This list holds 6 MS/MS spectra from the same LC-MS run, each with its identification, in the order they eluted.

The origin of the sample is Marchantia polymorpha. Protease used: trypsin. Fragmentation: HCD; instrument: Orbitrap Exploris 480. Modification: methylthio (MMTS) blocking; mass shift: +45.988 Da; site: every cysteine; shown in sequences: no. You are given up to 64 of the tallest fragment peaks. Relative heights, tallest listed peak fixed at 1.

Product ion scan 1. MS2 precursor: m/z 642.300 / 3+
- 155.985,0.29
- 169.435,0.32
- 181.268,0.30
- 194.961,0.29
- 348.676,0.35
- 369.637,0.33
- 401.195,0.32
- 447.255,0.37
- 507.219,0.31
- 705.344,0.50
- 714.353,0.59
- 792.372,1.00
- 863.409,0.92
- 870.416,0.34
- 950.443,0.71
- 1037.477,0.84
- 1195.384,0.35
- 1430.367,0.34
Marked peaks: b7-H2O++ 348.676 | b8++ 401.195 | y4 447.255 | y6 705.344 | b7 714.353 | y7 792.372 | y8 863.409 | y9 950.443 | y10 1037.477
Candidate: ASRPSQSSSSSASEEGKDK - 90%
Precursor neutral mass: 1923.878 Da
Order taken from the database: A1-S7, G16-K19

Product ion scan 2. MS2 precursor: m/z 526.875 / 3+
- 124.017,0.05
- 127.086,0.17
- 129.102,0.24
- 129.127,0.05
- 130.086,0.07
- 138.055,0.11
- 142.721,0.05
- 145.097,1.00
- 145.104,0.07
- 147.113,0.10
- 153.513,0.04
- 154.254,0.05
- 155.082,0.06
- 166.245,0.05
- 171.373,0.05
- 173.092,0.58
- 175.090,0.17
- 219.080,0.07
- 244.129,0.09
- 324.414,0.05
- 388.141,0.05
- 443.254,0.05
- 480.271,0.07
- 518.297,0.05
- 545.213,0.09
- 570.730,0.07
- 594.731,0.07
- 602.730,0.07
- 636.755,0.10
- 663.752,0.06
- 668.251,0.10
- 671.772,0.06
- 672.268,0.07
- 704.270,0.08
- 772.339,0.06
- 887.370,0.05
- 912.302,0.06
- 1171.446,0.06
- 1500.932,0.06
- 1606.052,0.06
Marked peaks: y1-H2O 129.102 | y1-NH3 130.086 | a2 145.097 | y1 147.113 | b2-H2O 155.082 | b2 173.092 | int. AM(+15.99) 219.080 | b3 244.129 | y11++ 594.731 | y12++ 668.251 | y7 772.339 | y8 887.370
Candidate: TAAM(+15.99)DGEDGHDANMK - 85% / another sequence or form - 15%
Precursor neutral mass: 1577.603 Da
Order taken from the database: T1-A2, D5-E7, G9-M14

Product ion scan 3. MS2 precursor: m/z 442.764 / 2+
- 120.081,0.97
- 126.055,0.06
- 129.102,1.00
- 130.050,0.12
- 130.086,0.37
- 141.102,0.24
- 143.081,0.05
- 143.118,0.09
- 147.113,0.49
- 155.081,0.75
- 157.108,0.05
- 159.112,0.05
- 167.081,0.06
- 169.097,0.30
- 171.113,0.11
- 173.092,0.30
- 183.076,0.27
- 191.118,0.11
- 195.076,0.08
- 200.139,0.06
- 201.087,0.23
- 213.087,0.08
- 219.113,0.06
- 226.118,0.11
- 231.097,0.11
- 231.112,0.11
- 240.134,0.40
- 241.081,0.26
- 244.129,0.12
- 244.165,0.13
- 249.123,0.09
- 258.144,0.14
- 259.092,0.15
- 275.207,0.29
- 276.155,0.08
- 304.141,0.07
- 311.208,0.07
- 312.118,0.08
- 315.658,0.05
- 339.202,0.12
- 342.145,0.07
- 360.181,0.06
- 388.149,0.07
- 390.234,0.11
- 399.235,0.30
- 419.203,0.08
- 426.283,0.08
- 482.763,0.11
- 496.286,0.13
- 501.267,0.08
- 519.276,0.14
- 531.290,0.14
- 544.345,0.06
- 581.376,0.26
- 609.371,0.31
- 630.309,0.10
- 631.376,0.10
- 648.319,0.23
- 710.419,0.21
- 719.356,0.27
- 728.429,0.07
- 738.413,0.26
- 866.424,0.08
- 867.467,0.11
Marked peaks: y1-H2O 129.102 | y1-NH3 130.086 | y1 147.113 | b4-NH3++ 240.134 | y2-H2O 258.144 | y2 276.155 | b3 399.235 | b4 496.286 | a5 581.376 | b5 609.371 | a6 710.419 | b6 738.413
Candidate: RLEPLEK - 99%
Precursor neutral mass: 883.513 Da
Order taken from the database: R1-E3
Another precursor seems to contribute: EAEEFAEEDKK (3+, m/z 442.20): b2 201.087 | y2 275.207 | y3 390.234 | y4 519.276 | y5 648.319 | y6 719.356 | y7 866.424

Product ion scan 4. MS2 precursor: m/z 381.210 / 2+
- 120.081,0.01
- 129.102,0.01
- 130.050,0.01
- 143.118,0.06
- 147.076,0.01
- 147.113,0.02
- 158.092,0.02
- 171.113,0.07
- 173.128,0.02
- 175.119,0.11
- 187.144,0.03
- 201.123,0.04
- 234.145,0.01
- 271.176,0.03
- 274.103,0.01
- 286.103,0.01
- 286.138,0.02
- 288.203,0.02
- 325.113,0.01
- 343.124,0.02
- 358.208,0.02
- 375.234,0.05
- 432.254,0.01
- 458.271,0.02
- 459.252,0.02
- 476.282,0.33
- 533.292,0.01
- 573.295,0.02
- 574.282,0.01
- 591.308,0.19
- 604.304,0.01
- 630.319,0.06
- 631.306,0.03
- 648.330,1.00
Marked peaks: a2 143.118 | y1-NH3 158.092 | b2 171.113 | int. SL-CO 173.128 | y1 175.119 | int. SL 201.123 | y2-NH3 271.176 | int. GDT 274.103 | b3 286.138 | y2 288.203 | y3-NH3 358.208 | y3 375.234 | y4-H2O 458.271 | y4-NH3 459.252 | y4 476.282 | y5-H2O 573.295 | y5-NH3 574.282 | y5 591.308 | y6-H2O 630.319 | y6-NH3 631.306 | y6 648.330
Candidate: IGDTSLR - 99%
Precursor neutral mass: 760.405 Da
Order taken from the database: none

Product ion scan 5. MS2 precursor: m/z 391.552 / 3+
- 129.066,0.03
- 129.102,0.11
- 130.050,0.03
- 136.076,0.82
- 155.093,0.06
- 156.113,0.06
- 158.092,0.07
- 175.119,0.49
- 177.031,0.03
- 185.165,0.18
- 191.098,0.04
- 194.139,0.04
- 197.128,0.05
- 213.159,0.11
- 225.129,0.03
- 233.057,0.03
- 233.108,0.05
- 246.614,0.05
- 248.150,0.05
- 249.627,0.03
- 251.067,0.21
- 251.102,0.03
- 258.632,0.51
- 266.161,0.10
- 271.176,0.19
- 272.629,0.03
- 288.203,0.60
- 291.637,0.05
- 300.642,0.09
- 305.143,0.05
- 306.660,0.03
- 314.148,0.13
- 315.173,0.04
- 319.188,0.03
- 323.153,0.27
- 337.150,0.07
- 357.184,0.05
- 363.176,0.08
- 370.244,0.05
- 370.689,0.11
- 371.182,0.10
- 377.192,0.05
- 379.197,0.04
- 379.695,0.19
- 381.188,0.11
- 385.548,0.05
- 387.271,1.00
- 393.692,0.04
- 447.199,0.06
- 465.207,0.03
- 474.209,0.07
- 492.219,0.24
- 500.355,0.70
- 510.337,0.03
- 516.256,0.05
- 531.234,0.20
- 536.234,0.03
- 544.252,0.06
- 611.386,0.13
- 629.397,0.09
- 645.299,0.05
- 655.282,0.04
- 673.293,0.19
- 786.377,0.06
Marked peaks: immonium Y 136.076 | y1-NH3 158.092 | y1 175.119 | int. LV-CO 185.165 | b3++ 191.098 | y3++ 194.139 | int. LV 213.159 | b2-H2O 248.150 | b2 266.161 | y2-NH3 271.176 | b4++ 272.629 | y2 288.203 | b5++ 337.150 | b3-H2O 363.176 | y3-NH3 370.244 | b3 381.188 | precursor-H2O+++ 385.548 | y3 387.271 | b6++ 393.692 | y4 500.355 | a4 516.256 | int. KDYE 536.234 | b4 544.252 | y5-H2O 611.386 | y5 629.397 | a5 645.299 | b5-H2O 655.282 | b5 673.293 | b6 786.377
Candidate: HKDYELVIR - 99%
Precursor neutral mass: 1171.634 Da
Order taken from the database: H1-K2

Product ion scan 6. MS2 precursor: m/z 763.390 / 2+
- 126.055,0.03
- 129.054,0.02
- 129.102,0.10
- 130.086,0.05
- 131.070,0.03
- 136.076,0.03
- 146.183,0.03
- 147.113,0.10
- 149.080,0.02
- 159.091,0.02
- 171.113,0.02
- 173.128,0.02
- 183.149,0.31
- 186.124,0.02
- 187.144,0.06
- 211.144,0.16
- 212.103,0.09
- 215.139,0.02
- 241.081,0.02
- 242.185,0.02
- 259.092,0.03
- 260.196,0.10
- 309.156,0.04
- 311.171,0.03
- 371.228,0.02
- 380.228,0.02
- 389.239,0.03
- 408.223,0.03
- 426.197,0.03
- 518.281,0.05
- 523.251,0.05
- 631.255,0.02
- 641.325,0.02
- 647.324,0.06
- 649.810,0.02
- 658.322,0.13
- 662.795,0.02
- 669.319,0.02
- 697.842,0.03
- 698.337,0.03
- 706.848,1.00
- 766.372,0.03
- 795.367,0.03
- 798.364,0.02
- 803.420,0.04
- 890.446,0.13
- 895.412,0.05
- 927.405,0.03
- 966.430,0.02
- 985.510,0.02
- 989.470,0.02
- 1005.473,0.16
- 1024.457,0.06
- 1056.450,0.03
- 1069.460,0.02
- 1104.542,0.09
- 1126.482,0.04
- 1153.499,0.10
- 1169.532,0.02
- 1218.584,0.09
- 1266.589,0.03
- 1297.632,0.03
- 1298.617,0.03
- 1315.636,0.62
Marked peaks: y1-H2O 129.102 | y1-NH3 130.086 | y1 147.113 | a2 183.149 | b2 211.144 | int. PN 212.103 | int. EE-H2O 241.081 | y2-H2O 242.185 | int. EE 259.092 | y2 260.196 | int. PPN 309.156 | int. PNV 311.171 | y3-H2O 371.228 | y3 389.239 | int. PPNV 408.223 | int. PNVD 426.197 | y4 518.281 | int. PPNVD 523.251 | y5 647.324 | y12-NH3++ 649.810 | y12++ 658.322 | y13-H2O++ 697.842 | y13-NH3++ 698.337 | y13++ 706.848 | y7 803.420 | y8 890.446 | y9 1005.473 | y10 1104.542 | y11 1218.584 | b12 1266.589 | y12-H2O 1297.632 | y12-NH3 1298.617 | y12 1315.636
Candidate: LPPNVDSGVEEELK - 99%
Precursor neutral mass: 1524.765 Da
Order taken from the database: G8-V9